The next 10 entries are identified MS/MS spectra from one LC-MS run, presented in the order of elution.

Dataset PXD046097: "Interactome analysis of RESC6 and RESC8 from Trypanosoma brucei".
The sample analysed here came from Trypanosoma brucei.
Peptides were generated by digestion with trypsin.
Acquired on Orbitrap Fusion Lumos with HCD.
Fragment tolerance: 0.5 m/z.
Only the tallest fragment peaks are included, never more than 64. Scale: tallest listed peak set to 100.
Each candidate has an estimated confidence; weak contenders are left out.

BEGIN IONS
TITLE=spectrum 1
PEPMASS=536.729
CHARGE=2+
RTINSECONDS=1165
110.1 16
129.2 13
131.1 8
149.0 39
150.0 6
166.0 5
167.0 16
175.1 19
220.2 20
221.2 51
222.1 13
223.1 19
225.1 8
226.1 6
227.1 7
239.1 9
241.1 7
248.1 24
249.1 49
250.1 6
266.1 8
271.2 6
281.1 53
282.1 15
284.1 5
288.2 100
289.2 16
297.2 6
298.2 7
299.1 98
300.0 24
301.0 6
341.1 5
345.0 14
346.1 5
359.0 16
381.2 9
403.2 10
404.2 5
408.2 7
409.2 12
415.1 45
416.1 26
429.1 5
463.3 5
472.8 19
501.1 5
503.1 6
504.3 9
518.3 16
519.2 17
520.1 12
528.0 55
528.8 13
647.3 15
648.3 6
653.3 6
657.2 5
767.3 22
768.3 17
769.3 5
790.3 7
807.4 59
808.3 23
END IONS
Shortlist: {"QHC(cam)EDDLR": "99%"}
Fragment ions: 175.1 is y1, 288.2 is y2, 403.2 is y3, 518.3 is y4, 647.3 is y5, 807.4 is y6, 472.8 is y7++, 266.1 is b2, 271.2 is y2-NH3, 790.3 is y6-NH3, 248.1 is b2-H2O, 249.1 is b2-NH3, 408.2 is b3-H2O, 409.2 is b3-NH3, 653.3 is b5-NH3, 767.3 is b6-H2O, 528.0 is prec-H2O++, 110.1 is Imm-H, 648.3 is y5 isotope, 808.3 is y6 isotope

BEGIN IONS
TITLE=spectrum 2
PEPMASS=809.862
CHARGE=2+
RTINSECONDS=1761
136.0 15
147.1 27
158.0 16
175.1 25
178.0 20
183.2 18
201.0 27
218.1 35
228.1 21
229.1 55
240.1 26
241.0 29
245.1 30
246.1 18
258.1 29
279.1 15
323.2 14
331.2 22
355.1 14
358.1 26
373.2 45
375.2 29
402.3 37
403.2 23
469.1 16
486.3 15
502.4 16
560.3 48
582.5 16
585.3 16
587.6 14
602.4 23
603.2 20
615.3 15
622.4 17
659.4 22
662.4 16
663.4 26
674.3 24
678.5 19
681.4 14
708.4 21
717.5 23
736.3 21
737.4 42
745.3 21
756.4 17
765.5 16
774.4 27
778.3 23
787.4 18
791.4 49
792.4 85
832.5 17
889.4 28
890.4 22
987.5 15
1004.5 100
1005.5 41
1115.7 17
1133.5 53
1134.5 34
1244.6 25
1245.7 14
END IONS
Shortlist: {"LDEQEDGDDAEAIAK": "99%"}
Fragment ions: 147.1 is y1, 218.1 is y2, 331.2 is y3, 402.3 is y4, 602.4 is y6, 717.5 is y7, 832.5 is y8, 889.4 is y9, 1004.5 is y10, 1133.5 is y11, 229.1 is b2, 358.1 is b3, 486.3 is b4, 615.3 is b5, 787.4 is b7, 585.3 is y6-NH3, 1244.6 is y12-NH3, 201.0 is a2 or y2-NH3, 1005.5 is y10 isotope, 1134.5 is y11 isotope, 1245.7 is y12-NH3 isotope

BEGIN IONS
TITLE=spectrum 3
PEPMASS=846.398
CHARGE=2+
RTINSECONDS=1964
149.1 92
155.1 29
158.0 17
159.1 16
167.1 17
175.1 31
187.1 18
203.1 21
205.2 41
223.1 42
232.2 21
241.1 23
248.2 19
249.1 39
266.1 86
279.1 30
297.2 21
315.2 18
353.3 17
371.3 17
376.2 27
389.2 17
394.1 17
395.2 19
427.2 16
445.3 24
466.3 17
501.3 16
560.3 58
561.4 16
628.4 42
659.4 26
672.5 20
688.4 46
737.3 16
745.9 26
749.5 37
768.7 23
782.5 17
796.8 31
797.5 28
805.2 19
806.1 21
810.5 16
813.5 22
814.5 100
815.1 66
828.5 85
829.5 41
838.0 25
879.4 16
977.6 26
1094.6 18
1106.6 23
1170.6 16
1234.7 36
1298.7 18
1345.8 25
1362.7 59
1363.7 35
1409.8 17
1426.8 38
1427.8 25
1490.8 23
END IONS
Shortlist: {"HQQQELDSM(ox)LAYGR": "99%"}
Fragment ions: 175.1 is y1, 232.2 is y2, 395.2 is y3, 466.3 is y4, 813.5 is y7, 1170.6 is y10, 1298.7 is y11, 1426.8 is y12, 266.1 is b2, 394.1 is b3, 879.4 is b7, 158.0 is y1-NH3, 248.2 is b2-H2O, 249.1 is b2-NH3, 376.2 is b3-H2O, 1427.8 is y12 isotope

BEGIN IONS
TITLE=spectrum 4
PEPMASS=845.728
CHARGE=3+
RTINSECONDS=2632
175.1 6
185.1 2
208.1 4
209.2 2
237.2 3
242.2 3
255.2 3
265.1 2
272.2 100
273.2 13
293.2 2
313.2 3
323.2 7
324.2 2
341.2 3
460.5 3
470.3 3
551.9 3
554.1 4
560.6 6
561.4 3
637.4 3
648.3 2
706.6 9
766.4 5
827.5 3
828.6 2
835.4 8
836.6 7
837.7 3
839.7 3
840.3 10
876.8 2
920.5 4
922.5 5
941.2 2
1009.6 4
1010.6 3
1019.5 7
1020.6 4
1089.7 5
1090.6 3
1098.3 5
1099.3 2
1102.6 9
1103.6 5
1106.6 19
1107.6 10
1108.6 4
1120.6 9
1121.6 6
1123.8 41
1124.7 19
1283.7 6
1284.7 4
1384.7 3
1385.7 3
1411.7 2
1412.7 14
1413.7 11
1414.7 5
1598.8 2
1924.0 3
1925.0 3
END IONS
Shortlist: {"QPDPIDRDVTYEPSGVESYDPR": "90%"}
Fragment ions: 175.1 is y1, 272.2 is y2, 637.4 is y5, 766.4 is y6, 922.5 is y8, 1009.6 is y9, 1106.6 is y10, 1598.8 is y14, 1098.3 is y19++, 341.2 is b3, 835.4 is b15++, 255.2 is y2-NH3, 208.1 is b2-H2O, 323.2 is b3-H2O, 648.3 is b6-H2O, 920.5 is b8-NH3, 1019.5 is b9-NH3, 1120.6 is b10-NH3, 1283.7 is b11-NH3, 1411.7 is b12-H2O, 1412.7 is b12-NH3, 706.6 is b12-H2O++, 1123.8 is b20-H2O++, 313.2 is a3, 1010.6 is y9 isotope, 1020.6 is b9-NH3 isotope, 1107.6 is y10 isotope, 1121.6 is b10-NH3 isotope, 1284.7 is b11-NH3 isotope, 1413.7 is b12-NH3 isotope

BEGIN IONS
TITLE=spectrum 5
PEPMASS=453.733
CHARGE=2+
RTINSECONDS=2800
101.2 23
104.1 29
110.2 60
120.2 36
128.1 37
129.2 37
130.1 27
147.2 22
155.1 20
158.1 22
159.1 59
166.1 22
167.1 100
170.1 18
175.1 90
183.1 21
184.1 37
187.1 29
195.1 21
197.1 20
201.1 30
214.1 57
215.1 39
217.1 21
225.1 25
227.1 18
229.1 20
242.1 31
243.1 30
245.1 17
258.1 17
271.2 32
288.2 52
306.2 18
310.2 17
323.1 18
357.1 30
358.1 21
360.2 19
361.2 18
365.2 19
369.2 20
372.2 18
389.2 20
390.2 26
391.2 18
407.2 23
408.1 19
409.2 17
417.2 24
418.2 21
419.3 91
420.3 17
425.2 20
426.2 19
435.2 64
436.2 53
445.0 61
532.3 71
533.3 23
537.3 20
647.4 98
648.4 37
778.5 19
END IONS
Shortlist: {"QMDLMLR": "99%"}
Fragment ions: 175.1 is y1, 288.2 is y2, 419.3 is y3, 532.3 is y4, 647.4 is y5, 778.5 is y6, 158.1 is y1-NH3, 242.1 is b2-H2O, 357.1 is b3-H2O, 101.2 is a1, 445.0 is prec-H2O++, 104.1 is Imm-M, 420.3 is y3 isotope, 533.3 is y4 isotope, 648.4 is y5 isotope

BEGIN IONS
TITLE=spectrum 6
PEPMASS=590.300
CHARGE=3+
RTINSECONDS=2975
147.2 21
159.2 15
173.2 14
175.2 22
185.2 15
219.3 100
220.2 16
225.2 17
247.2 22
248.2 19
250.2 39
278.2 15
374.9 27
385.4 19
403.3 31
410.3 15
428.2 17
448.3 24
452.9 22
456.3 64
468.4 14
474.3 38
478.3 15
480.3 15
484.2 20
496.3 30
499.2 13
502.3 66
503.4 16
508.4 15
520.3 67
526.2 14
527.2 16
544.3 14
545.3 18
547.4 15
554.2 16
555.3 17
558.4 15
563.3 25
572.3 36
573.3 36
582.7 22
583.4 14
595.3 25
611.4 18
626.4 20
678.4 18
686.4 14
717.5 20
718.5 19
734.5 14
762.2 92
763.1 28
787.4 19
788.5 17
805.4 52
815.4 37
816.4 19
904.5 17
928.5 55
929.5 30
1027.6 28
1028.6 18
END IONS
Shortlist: {"FVSALSHVLHDDLC(cam)R": "99%"}
Fragment ions: 175.2 is y1, 448.3 is y3, 563.3 is y4, 678.4 is y5, 815.4 is y6, 928.5 is y7, 1027.6 is y8, 582.7 is y9++, 626.4 is y10++, 762.2 is y13++, 247.2 is b2, 403.3 is b11+++, 545.3 is y4-H2O, 219.3 is a2, 816.4 is y6 isotope, 929.5 is y7 isotope, 1028.6 is y8 isotope

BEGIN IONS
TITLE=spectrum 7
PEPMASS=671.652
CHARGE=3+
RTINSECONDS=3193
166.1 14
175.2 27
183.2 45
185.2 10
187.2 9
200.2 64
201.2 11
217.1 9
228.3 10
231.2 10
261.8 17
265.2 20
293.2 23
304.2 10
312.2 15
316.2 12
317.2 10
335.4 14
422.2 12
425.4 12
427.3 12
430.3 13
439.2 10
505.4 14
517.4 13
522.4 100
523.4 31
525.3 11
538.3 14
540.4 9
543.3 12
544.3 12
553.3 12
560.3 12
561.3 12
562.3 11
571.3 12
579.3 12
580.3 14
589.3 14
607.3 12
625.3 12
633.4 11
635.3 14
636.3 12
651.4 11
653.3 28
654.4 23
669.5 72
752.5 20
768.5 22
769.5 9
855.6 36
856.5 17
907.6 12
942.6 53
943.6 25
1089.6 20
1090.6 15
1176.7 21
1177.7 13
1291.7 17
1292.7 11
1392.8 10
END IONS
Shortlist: {"AQYEETDSFSSVFPLHR": "99%"}
Fragment ions: 175.2 is y1, 312.2 is y2, 425.4 is y3, 522.4 is y4, 261.8 is y4++, 669.5 is y5, 768.5 is y6, 855.6 is y7, 942.6 is y8, 1089.6 is y9, 1176.7 is y10, 1291.7 is y11, 1392.8 is y12, 907.6 is y15++, 200.2 is b2, 505.4 is y4-NH3, 651.4 is y5-H2O, 752.5 is y13-H2O++, 183.2 is b2-NH3, 335.4 is y5++ or a3, 523.4 is y4 isotope, 769.5 is y6 isotope, 856.5 is y7 isotope, 943.6 is y8 isotope, 1090.6 is y9 isotope, 1177.7 is y10 isotope, 1292.7 is y11 isotope

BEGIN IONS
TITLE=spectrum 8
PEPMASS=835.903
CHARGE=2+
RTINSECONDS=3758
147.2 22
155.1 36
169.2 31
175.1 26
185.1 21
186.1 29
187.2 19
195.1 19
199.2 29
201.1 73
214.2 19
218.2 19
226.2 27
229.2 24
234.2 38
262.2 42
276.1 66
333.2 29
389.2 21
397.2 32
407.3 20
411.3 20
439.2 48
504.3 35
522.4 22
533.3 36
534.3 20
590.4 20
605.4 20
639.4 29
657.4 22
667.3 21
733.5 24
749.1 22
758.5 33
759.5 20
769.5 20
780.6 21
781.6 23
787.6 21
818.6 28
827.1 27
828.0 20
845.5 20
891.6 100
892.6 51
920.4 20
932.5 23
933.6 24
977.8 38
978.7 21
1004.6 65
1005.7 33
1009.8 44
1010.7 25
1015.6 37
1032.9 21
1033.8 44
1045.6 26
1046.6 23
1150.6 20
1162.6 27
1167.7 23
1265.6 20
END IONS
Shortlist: {"DIC(cam)DYLGTSLSLDAK": "99%"}
Fragment ions: 147.2 is y1, 218.2 is y2, 333.2 is y3, 533.3 is y5, 733.5 is y7, 891.6 is y9, 1004.6 is y10, 1167.7 is y11, 229.2 is b2, 389.2 is b3, 504.3 is b4, 667.3 is b5, 1150.6 is y11-NH3, 1265.6 is y12-NH3, 920.4 is b8-H2O, 201.1 is a2, 827.1 is prec-H2O++, 892.6 is y9 isotope, 1005.7 is y10 isotope

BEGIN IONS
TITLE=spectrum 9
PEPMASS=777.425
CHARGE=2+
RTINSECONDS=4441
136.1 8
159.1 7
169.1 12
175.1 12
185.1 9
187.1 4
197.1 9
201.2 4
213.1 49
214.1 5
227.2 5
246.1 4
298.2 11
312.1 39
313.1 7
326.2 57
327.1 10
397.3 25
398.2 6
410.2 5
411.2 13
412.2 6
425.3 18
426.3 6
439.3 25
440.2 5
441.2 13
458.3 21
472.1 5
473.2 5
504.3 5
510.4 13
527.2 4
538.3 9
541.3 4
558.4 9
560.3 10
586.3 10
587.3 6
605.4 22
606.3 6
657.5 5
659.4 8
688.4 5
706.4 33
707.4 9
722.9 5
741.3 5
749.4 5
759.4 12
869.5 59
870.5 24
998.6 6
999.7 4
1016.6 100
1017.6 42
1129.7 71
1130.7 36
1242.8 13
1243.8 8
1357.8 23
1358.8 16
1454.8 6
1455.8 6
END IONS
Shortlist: {"VPDILFYTFPSVR": "99%"}
Fragment ions: 175.1 is y1, 458.3 is y4, 605.4 is y5, 706.4 is y6, 869.5 is y7, 1016.6 is y8, 1129.7 is y9, 1242.8 is y10, 1357.8 is y11, 1454.8 is y12, 197.1 is b2, 312.1 is b3, 425.3 is b4, 538.3 is b5, 441.2 is y4-NH3, 688.4 is y6-H2O, 998.6 is y8-H2O, 169.1 is a2, 397.3 is a4, 510.4 is a5, 657.5 is a6, 136.1 is Imm-Y, 426.3 is b4 isotope, 606.3 is y5 isotope, 707.4 is y6 isotope, 870.5 is y7 isotope, 999.7 is y8-H2O isotope, 1017.6 is y8 isotope, 1130.7 is y9 isotope, 1243.8 is y10 isotope, 1358.8 is y11 isotope, 1455.8 is y12 isotope

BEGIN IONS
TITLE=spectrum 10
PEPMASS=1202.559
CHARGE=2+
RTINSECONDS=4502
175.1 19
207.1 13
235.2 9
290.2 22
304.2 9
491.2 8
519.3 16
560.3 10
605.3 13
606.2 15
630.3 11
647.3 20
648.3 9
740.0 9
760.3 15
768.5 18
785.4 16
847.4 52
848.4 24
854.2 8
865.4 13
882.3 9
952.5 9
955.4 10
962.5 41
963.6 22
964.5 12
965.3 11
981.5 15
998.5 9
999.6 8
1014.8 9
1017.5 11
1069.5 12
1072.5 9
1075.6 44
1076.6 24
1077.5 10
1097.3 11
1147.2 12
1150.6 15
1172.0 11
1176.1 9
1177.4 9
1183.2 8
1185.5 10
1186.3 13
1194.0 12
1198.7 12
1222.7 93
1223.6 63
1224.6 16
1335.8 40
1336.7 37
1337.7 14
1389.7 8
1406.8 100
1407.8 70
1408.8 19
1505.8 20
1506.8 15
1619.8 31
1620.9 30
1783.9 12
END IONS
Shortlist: {"SFSADNYNVALFLDSIQNDDR": "99%"}
Fragment ions: 175.1 is y1, 290.2 is y2, 519.3 is y4, 647.3 is y5, 760.3 is y6, 847.4 is y7, 962.5 is y8, 1075.6 is y9, 1222.7 is y10, 1335.8 is y11, 1406.8 is y12, 1505.8 is y13, 1619.8 is y14, 235.2 is b2, 785.4 is b7, 998.5 is b9, 1069.5 is b10, 630.3 is y5-NH3, 1389.7 is y12-NH3, 304.2 is b3-H2O, 605.3 is b6-NH3, 768.5 is b7-NH3, 882.3 is b8-NH3, 981.5 is b9-NH3, 207.1 is a2, 648.3 is y5 isotope, 848.4 is y7 isotope, 963.6 is y8 isotope, 1076.6 is y9 isotope, 1223.6 is y10 isotope, 1336.7 is y11 isotope, 1407.8 is y12 isotope, 1506.8 is y13 isotope, 1620.9 is y14 isotope